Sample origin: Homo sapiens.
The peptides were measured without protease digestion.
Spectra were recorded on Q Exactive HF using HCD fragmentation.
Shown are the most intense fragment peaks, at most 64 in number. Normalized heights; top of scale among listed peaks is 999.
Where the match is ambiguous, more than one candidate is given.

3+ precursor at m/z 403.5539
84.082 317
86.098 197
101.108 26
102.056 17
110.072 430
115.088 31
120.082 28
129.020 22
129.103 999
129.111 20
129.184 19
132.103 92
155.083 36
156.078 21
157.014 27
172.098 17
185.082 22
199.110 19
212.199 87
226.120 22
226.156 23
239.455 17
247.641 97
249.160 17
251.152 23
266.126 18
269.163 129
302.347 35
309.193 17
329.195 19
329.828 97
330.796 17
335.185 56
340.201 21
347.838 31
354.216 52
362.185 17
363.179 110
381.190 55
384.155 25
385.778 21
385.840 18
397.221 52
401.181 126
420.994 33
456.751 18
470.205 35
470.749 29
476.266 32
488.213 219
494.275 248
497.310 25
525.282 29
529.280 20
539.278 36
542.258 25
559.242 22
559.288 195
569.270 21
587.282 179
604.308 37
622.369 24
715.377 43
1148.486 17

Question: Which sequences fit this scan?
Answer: REDSVKPGAHL
Certainty: 99%

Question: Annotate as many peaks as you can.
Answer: 132.10 is y1, 269.16 is y2, 340.20 is y3, 397.22 is y4, 494.28 is y5, 247.64 is y5²⁺, 622.37 is y6, 401.18 is b3, 488.21 is b4, 587.28 is b5, 715.38 is b6, 470.75 is b9²⁺, 539.28 is b10²⁺, 251.15 is y2-H2O, 384.16 is b3-NH3, 470.21 is b4-H2O, 569.27 is b5-H2O, 559.29 is a5, 155.08 is int PG, 226.12 is int PGA, 226.16 is int KP, 266.13 is int GAH, 354.22 is int KPGA, 363.18 is int PGAH, 84.08 is imm K-NH3, 86.10 is imm L/I, 101.11 is imm K, 102.06 is imm E, 110.07 is imm H